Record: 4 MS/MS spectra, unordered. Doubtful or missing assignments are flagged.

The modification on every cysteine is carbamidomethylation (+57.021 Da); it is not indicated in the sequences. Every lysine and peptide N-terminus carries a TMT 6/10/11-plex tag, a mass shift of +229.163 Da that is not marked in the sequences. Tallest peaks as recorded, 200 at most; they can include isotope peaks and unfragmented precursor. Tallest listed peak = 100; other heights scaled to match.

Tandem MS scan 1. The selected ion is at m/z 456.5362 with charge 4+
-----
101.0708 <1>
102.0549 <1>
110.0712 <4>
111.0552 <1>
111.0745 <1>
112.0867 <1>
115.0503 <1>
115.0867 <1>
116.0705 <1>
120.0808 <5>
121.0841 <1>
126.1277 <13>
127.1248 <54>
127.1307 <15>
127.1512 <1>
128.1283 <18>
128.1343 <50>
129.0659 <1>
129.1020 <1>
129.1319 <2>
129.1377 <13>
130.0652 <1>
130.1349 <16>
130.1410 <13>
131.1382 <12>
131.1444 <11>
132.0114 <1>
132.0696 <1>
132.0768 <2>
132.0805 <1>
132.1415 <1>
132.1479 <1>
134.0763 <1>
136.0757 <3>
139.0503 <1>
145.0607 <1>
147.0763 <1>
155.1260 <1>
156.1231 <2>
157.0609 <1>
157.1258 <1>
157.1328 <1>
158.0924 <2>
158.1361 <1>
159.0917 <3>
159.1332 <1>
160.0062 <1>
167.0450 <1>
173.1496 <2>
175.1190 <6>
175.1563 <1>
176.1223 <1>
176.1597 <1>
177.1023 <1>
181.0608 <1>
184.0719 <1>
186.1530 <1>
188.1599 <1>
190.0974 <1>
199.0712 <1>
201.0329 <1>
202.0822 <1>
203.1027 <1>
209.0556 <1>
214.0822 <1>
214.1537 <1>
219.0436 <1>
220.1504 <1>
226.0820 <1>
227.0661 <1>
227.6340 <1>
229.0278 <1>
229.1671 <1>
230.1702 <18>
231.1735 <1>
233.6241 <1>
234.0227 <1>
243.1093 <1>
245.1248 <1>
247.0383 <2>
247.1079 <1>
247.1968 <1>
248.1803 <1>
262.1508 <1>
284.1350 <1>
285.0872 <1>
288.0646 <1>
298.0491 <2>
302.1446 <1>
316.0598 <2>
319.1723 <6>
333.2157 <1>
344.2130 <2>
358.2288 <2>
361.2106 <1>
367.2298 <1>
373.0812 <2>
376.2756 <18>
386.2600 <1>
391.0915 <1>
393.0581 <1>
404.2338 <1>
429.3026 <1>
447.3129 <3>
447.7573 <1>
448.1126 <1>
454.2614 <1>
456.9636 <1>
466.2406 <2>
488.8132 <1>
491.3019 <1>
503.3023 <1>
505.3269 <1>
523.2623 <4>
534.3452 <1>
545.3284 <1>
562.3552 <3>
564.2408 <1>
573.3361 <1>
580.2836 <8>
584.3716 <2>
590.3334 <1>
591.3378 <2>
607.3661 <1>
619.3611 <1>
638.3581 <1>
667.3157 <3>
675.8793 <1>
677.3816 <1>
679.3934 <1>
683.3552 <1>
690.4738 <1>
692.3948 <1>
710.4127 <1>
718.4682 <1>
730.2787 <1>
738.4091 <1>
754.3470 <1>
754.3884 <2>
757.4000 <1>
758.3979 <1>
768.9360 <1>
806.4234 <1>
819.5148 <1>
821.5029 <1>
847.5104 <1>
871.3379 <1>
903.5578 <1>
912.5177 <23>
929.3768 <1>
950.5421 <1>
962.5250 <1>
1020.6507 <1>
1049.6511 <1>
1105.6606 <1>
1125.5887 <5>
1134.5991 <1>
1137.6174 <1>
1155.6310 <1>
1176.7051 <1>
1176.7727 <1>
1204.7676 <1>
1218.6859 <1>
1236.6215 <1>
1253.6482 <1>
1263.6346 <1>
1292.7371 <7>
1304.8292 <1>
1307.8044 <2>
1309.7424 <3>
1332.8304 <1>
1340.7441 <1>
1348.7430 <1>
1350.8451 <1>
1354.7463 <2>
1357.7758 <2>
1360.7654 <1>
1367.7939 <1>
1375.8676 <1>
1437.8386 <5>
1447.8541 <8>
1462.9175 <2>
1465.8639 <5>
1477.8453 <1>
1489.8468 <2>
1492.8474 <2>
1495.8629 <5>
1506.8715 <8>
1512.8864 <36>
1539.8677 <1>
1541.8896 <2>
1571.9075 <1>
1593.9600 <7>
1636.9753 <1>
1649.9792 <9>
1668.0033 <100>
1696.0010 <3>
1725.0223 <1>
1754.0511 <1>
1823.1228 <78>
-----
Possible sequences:
1. MKEKQDK - very likely
Peak annotations: 376.2756 y1 | 491.3019 y2 | 619.3611 y3 | 488.8132 y4++ | 1105.6606 y5 | 1462.9175 y6 | 361.2106 b1 | 718.4682 b2 | 847.5104 b3 | 1204.7676 b4 | 1332.8304 b5 | 1447.8541 b6 | 333.2157 a1 | 690.4738 a2 | 819.5148 a3 | 1176.7727 a4 | 1304.8292 a5 | 1823.1228 parent | 101.0708 imm(Q) | 102.0549 imm(E) | 230.1702 cleaved tag | 126.1277 tag reporter | 127.1248 tag reporter | 127.1307 tag reporter | 128.1283 tag reporter | 128.1343 tag reporter | 129.1319 tag reporter | 129.1377 tag reporter | 130.1349 tag reporter | 130.1410 tag reporter | 131.1382 tag reporter | 131.1444 tag reporter | 231.1735 cleaved tag iso1

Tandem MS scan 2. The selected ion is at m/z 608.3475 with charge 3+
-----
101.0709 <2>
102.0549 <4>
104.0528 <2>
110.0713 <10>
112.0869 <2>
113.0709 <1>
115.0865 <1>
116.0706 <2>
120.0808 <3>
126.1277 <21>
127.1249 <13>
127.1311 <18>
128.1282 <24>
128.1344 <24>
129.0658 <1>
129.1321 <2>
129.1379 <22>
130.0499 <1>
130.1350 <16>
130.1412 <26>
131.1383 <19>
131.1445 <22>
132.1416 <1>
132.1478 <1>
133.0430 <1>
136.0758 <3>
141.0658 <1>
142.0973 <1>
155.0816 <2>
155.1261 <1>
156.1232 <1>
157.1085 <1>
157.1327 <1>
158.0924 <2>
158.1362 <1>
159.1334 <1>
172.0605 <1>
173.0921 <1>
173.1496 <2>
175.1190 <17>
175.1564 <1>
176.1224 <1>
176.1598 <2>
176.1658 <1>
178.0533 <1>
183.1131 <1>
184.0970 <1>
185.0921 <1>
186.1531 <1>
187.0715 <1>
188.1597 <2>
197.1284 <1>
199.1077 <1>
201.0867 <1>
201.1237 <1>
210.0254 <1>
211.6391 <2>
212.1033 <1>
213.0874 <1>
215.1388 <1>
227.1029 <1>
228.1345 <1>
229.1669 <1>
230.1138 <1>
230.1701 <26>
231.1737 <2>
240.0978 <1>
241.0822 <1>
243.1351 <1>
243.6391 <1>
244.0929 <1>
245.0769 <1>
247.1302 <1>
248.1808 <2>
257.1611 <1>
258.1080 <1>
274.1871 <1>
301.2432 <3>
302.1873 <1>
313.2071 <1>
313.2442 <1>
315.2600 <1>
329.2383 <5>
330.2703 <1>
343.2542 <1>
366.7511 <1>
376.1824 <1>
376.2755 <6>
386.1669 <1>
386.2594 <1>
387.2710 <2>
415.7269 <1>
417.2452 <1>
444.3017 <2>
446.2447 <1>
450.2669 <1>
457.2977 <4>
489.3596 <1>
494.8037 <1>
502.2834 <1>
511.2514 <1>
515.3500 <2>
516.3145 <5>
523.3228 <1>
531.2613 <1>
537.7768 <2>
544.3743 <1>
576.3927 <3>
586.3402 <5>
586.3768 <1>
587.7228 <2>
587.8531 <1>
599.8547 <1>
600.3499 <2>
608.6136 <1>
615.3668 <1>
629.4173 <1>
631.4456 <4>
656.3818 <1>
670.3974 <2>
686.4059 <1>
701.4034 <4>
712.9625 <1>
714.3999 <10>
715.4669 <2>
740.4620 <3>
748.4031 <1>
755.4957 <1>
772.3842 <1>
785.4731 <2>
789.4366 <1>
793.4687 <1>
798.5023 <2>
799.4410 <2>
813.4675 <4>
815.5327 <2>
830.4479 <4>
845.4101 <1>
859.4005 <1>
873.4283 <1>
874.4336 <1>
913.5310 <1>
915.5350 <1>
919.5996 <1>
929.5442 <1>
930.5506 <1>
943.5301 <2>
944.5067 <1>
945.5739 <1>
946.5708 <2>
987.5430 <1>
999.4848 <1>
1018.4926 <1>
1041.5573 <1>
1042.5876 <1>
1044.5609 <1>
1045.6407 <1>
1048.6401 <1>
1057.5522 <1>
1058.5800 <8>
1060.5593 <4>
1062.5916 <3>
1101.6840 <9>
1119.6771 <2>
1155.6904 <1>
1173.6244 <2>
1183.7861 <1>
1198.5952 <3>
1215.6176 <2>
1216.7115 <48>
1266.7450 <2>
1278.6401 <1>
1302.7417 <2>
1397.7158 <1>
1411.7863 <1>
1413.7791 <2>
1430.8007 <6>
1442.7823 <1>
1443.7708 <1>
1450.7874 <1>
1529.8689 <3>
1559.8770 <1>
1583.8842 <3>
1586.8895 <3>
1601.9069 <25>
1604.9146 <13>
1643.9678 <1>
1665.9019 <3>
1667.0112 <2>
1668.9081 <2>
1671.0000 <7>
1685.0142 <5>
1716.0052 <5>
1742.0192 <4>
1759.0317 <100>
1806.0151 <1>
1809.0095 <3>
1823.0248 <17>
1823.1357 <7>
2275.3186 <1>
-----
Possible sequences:
1. VQEQVMM[Oxidation]TVKR - toss-up
2. VQEQVM[Oxidation]MTVKR - toss-up
Organism: Homo sapiens
Peak annotations for the leading candidate: 175.1190 y1 | 631.4456 y3 | 366.7511 y4++ | 329.2383 b1 | 457.2977 b2 | 586.3402 b3 | 714.3999 b4 | 813.4675 b5 | 944.5067 b6 | 157.1085 y1-H2O | 158.0924 y1-NH3 | 515.3500 y2-NH3 | 715.4669 y4-NH3 | 815.5327 y5-CH4SO | 946.5708 y6-CH4SO | 1045.6407 y7-CH4SO | 1302.7417 y9-CH4SO | 1430.8007 y10-CH4SO | 301.2432 a1 | 686.4059 a4 | 785.4731 a5 | 1823.0248 parent | 101.0709 imm(Q) | 102.0549 imm(E) | 104.0528 imm(M) | 112.0869 imm(R-NH3) | 230.1701 cleaved tag | 126.1277 tag reporter | 127.1249 tag reporter | 127.1311 tag reporter | 128.1282 tag reporter | 128.1344 tag reporter | 129.1321 tag reporter | 129.1379 tag reporter | 130.1350 tag reporter | 130.1412 tag reporter | 131.1383 tag reporter | 131.1445 tag reporter | 132.1416 tag reporter iso1 | 132.1478 tag reporter iso1 | 176.1224 y1 iso1 | 231.1737 cleaved tag iso1

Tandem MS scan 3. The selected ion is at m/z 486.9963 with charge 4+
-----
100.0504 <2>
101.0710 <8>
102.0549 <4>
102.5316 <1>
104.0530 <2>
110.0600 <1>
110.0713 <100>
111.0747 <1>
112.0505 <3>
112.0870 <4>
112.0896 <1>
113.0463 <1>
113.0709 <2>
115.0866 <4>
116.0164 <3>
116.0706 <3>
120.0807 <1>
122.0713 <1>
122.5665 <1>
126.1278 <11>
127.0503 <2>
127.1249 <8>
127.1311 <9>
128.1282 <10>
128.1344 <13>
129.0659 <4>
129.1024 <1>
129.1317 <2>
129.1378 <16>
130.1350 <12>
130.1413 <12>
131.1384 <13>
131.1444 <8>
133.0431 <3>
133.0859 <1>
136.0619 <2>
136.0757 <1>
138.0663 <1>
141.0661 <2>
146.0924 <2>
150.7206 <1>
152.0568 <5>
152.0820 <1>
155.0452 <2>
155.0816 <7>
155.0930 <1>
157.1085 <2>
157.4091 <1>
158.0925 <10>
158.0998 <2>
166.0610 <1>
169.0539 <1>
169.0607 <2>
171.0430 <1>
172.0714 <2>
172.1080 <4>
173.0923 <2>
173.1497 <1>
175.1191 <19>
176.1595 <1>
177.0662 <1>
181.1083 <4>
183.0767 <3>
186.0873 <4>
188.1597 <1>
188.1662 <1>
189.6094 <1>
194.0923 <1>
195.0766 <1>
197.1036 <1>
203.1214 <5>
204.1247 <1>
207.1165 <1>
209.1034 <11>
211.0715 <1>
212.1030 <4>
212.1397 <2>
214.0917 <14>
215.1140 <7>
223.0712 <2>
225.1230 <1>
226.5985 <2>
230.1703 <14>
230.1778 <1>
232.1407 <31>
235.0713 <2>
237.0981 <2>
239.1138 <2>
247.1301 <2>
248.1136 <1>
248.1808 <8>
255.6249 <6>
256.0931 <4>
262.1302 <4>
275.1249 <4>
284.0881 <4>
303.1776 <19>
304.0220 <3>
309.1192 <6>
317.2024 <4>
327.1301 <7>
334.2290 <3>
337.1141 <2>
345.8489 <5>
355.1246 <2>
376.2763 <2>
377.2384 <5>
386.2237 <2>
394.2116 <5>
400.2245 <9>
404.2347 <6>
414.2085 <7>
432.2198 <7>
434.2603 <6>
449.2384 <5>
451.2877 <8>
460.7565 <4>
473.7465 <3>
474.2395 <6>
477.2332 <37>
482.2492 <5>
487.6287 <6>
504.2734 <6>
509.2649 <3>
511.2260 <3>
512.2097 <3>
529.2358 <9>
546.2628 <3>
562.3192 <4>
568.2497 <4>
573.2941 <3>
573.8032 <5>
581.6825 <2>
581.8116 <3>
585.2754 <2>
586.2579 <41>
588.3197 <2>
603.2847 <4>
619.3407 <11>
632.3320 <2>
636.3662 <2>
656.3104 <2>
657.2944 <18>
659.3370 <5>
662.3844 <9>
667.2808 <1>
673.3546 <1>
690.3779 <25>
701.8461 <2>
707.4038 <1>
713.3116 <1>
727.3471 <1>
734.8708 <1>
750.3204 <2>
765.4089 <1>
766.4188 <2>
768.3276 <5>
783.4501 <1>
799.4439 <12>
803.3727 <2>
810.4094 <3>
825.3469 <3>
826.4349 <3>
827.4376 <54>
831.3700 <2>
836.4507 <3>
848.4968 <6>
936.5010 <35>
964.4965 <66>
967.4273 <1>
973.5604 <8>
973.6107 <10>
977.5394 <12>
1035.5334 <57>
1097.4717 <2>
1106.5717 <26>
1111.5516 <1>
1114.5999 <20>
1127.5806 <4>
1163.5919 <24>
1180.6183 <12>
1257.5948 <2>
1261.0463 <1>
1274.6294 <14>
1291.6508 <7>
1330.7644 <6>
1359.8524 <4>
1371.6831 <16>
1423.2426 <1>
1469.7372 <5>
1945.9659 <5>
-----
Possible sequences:
1. SCPPCHEVCKGR - near certain
Organism: Homo sapiens
Peak annotations: 175.1191 y1 | 232.1407 y2 | 848.4968 y5 | 977.5394 y6 | 1114.5999 y7 | 1274.6294 y8 | 1371.6831 y9 | 734.8708 y10++ | 317.2024 b1 | 477.2332 b2 | 831.3700 b5 | 1097.4717 b7 | 157.1085 y1-H2O | 158.0925 y1-NH3 | 215.1140 y2-NH3 | 1257.5948 y8-NH3 | 449.2384 a2 | 803.3727 a5 | 102.0549 imm(E) | 110.0713 imm(H) | 112.0870 imm(R-NH3) | 133.0431 imm(C(cam)) | 230.1703 cleaved tag | 126.1278 tag reporter | 127.1249 tag reporter | 127.1311 tag reporter | 128.1282 tag reporter | 128.1344 tag reporter | 129.1317 tag reporter | 129.1378 tag reporter | 130.1350 tag reporter | 130.1413 tag reporter | 131.1384 tag reporter | 131.1444 tag reporter | 111.0747 imm(H) iso1

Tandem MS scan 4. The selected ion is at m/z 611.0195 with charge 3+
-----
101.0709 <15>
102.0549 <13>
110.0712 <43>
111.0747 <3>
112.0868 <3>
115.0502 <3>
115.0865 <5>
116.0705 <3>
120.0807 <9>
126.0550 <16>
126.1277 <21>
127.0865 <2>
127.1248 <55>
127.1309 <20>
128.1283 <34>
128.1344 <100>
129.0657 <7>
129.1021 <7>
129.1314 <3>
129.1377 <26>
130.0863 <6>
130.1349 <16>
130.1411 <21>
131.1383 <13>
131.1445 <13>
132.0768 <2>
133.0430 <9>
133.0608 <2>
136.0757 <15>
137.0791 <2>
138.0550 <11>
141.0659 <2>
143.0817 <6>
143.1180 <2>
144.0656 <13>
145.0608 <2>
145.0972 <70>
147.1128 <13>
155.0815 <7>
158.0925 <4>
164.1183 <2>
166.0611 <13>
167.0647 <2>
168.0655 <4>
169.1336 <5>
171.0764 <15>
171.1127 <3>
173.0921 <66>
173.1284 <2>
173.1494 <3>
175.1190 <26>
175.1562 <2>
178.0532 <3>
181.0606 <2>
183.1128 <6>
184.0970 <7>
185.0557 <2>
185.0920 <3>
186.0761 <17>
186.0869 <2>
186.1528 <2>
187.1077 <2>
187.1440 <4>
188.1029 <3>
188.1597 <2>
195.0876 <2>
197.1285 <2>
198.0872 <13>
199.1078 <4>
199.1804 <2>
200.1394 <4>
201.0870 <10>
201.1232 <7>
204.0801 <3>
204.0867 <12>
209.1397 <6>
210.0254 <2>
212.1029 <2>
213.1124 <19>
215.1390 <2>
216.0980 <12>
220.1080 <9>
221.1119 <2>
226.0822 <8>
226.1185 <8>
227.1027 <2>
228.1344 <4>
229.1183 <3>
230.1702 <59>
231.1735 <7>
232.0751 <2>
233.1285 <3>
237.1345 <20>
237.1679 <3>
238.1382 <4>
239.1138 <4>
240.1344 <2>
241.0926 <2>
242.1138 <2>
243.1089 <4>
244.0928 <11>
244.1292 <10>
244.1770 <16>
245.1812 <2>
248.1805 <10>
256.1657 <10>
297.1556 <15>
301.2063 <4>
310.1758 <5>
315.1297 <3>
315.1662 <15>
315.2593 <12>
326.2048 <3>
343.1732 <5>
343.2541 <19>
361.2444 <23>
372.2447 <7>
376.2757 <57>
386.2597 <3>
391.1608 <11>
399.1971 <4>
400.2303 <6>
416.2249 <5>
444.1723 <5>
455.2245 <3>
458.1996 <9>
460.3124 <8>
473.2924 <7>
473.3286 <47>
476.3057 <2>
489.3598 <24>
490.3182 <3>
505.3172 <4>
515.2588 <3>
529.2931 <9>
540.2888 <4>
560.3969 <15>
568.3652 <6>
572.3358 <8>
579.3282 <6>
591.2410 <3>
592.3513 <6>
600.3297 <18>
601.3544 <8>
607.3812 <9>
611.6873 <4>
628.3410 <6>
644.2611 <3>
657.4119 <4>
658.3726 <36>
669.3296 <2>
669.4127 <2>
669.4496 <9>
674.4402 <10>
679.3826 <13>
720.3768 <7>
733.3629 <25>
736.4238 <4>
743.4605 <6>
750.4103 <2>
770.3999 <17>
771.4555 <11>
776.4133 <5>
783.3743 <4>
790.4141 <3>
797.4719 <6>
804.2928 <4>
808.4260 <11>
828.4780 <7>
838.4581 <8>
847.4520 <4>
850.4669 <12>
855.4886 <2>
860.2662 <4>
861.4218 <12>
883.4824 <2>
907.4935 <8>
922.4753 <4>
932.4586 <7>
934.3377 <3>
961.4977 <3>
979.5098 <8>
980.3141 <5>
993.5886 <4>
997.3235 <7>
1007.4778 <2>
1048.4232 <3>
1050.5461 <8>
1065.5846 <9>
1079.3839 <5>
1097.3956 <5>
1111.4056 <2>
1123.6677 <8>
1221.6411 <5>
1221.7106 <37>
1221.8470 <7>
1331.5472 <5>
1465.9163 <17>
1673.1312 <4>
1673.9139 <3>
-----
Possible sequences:
1. AATQGLGSNQNALK - very likely
Organism: Homo sapiens
Peak annotations: 376.2757 y1 | 489.3598 y2 | 560.3969 y3 | 674.4402 y4 | 301.2063 b1 | 372.2447 b2 | 473.2924 b3 | 601.3544 b4 | 658.3726 b5 | 771.4555 b6 | 828.4780 b7 | 657.4119 y4-NH3 | 743.4605 a6 | 101.0709 imm(Q) | 230.1702 cleaved tag | 126.1277 tag reporter | 127.1248 tag reporter | 127.1309 tag reporter | 128.1283 tag reporter | 128.1344 tag reporter | 129.1314 tag reporter | 129.1377 tag reporter | 130.1349 tag reporter | 130.1411 tag reporter | 131.1383 tag reporter | 131.1445 tag reporter | 231.1735 cleaved tag iso1

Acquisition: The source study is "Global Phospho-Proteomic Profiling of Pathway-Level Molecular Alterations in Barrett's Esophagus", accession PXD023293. Sample from Homo sapiens. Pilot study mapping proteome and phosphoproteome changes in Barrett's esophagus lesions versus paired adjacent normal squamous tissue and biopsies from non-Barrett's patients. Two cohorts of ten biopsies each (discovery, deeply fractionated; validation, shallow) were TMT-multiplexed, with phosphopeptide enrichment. enzyme=trypsin. Instrument: Q Exactive HF-X. Charge deconvolution was applied to those fragments whose charge was readable.